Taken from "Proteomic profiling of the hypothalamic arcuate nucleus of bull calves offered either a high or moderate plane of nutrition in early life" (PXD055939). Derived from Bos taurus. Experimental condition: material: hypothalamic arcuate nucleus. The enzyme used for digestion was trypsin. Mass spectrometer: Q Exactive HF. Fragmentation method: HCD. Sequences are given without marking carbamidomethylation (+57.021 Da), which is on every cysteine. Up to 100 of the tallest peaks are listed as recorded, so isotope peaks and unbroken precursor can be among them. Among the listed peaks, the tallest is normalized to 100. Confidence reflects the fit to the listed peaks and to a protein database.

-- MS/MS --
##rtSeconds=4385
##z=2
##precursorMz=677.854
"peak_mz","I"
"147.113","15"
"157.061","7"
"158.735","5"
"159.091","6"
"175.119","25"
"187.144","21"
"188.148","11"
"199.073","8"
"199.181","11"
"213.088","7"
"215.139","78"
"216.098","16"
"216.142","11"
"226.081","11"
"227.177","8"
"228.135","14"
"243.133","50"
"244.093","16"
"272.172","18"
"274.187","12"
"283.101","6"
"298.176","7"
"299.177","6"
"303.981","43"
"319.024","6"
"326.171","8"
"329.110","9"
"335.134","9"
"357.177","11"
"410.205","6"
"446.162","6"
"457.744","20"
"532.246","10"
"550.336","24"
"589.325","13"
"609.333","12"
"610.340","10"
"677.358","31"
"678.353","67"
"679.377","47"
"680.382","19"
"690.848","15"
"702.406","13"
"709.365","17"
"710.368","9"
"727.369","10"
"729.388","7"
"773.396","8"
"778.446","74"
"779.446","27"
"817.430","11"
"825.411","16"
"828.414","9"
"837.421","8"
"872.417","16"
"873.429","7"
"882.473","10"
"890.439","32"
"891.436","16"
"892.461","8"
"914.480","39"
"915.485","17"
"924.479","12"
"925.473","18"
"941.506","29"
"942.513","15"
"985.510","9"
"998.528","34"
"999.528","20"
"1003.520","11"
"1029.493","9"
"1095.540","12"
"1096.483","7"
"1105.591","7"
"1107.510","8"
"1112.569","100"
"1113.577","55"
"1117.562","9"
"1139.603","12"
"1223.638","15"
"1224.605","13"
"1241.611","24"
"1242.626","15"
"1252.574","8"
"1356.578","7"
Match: IENGYVEYLVR, probability 0.99
PTMs: none | Elemental formula: C62H95N15O19 | Protein match: Haptoglobin (HP, Q2TBU0) | Position in protein: 93-103 | Protein's organism: Bos taurus | Measured neutral mass: 1353.693 Da
Ion assignments: y1 (175.119); a2 (215.139); int(EN-CO) (216.098); a2 iso1 (216.142); int(EN-H2O) (226.081); b2 (243.133); int(EN) (244.093); y2 (274.187); int(NGY) (335.134); b3 (357.177); y4 (550.336); y6 (778.446); y6 iso1 (779.446); y7-NH3 (924.479); y7 (941.506); y7 iso1 (942.513); y8 (998.528); y8 iso1 (999.528); y9-NH3 (1095.540); y9 (1112.569); y9 iso1 (1113.577); y10 (1241.611)
Likely also present: EQERLAYINPDLALEEK [z=3] - y1 (147.113); y6 (702.406); b6 (727.369); y7 (817.430); b7 (890.439); y8 (914.480); b8 (1003.520); b9 (1117.562)